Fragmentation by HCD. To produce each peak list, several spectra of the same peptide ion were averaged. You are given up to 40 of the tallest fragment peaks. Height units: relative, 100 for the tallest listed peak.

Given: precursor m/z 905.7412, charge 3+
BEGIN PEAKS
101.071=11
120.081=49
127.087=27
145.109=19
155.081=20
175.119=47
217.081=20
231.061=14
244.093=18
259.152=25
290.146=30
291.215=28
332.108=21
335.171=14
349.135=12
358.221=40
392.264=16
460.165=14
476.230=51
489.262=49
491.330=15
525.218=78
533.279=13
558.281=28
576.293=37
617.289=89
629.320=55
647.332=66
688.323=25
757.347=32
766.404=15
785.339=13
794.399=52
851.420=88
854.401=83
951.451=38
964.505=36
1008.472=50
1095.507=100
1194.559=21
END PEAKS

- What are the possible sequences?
  [+144.1021]-NVMSAFGLTDDQVSGPPS[+79.9663]APTEDR
Chance of being right: 0.99

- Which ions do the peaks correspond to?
  101.071 Q immonium
120.081 F immonium
127.087 internal GP-CO
145.109 whole tag
155.081 internal GP
175.119 y1
217.081 internal TD
231.061 internal DD
244.093 internal DQ
259.152 b1
290.146 y2
332.108 internal TDD
358.221 b2
460.165 internal TDDQ
476.230 y9-H3PO4++
489.262 b3
525.218 y9++
558.281 b4-H2O
576.293 b4
617.289 y5
629.320 b5-H2O
647.332 b5
688.323 y6
757.347 y7-H3PO4
766.404 a6
794.399 b6
851.420 b7
854.401 y8-H3PO4
951.451 y9-H3PO4
964.505 b8
1008.472 y10-H3PO4
1095.507 y11-H3PO4

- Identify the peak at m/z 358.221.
  What appears at m/z 358.221 is b2, namely the first 2 residues (NV), charge 1+.

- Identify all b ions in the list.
  b1, b2, b3, b4, b5, b6, b7 and b8.

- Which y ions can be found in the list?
  y1, y2, y5, y6 and y9.